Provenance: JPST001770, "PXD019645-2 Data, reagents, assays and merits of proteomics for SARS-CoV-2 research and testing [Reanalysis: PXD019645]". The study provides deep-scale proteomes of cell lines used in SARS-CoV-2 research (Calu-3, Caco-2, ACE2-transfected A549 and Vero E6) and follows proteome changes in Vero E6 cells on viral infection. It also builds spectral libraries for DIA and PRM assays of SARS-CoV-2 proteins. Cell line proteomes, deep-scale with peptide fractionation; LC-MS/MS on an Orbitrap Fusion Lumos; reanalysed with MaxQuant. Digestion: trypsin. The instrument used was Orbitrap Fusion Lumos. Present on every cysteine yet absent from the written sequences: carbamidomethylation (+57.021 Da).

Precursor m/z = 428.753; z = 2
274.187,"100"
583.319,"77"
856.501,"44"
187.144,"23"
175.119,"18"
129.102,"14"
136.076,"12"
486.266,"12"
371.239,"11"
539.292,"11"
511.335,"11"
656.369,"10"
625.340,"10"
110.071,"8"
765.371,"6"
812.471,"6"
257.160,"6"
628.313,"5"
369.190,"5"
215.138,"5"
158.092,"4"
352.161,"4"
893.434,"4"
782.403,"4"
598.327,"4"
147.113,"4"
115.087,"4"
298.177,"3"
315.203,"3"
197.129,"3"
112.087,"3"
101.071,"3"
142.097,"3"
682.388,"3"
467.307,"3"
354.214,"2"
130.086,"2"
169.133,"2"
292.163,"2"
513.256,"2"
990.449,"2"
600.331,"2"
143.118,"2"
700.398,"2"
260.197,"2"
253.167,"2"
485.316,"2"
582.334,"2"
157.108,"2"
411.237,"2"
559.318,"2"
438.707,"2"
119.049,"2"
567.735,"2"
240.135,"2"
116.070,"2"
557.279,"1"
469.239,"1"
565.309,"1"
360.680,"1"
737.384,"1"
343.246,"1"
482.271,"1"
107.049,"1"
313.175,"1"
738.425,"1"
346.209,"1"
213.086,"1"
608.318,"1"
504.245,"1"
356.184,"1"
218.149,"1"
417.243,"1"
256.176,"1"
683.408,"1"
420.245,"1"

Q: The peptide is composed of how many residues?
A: Length: 7 residues.

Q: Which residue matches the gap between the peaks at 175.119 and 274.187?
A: A gap of 99.068 fits valine (V), residue mass 99.068.

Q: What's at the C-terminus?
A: That is arginine (R).

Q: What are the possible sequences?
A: TIRPDVR
P(correct): 0.85
Competing matches: nothing close

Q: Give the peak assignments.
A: 274.187 is y2 | 583.319 is b5 | 856.501 is prec | 187.144 is a2 | 175.119 is y1 | 486.266 is y4 | 371.239 is b3 | 625.340 is y5-NH3 | 257.160 is y2-NH3 | 369.190 is int(RPD) | 215.138 is b2 | 158.092 is y1-NH3 | 197.129 is b2-H2O | 112.087 is R-NH3 immonium | 682.388 is b6 | 354.214 is b3-NH3 | 292.163 is b5 2+ | 157.108 is y1-H2O | 469.239 is y4-NH3 | 565.309 is b5-H2O | 343.246 is a3 | 482.271 is int(IRPD) | 313.175 is y5-NH3 2+ | 738.425 is y6-NH3 | 213.086 is int(PD) | 256.176 is y2-H2O

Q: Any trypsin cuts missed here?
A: No missed cleavages.

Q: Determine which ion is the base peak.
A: That peak, m/z 274.187, is y2: the last 2 residues (VR), charge 1+.

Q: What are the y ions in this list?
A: y1, y2 and y4.

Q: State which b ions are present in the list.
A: b2, b3, b5 and b6.